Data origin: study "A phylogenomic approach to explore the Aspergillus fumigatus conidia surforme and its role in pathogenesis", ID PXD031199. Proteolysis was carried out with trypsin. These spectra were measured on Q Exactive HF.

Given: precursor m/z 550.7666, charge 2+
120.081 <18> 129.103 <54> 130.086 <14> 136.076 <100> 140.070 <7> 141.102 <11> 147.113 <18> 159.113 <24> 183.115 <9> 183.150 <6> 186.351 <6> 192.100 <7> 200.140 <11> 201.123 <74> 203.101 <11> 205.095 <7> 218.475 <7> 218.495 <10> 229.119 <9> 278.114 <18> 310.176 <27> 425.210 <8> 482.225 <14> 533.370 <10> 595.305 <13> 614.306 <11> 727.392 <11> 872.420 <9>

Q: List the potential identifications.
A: DLYNIGDYK (99%)

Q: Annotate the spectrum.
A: 129.10 = y1-H2O | 130.09 = y1-NH3 | 136.08 = imm Y | 147.11 = y1 | 201.12 = a2 | 229.12 = b2 | 278.11 = internal YN | 310.18 = y2 | 425.21 = y3 | 482.23 = y4 | 595.31 = y5 | 872.42 = y7